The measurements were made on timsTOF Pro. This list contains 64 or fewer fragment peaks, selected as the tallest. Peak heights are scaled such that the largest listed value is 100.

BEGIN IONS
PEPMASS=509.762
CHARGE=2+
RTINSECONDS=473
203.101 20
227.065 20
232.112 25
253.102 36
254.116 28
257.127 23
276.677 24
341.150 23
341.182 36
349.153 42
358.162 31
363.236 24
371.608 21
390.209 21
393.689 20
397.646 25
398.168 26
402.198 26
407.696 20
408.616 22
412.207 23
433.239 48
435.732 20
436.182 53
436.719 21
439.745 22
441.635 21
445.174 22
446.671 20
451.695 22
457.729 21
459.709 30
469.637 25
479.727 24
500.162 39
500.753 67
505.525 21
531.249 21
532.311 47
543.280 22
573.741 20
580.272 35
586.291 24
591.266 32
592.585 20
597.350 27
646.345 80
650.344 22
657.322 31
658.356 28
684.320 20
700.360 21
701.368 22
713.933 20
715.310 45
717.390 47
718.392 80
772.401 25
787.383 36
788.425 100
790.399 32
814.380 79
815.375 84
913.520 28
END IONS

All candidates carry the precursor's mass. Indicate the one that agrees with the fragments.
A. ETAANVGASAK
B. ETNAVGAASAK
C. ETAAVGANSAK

Answer: A, ETAANVGASAK. How many b and y ions match? 6 for A, 1 for B and 3 for C.

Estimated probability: 0.99
Ions assigned: 203.10 a2, 433.24 y5, 436.72 y10-NH3++, 500.75 parent-H2O++, 532.31 y6, 586.29 b6, 646.35 y7, 700.36 y8-NH3, 717.39 y8, 788.43 y9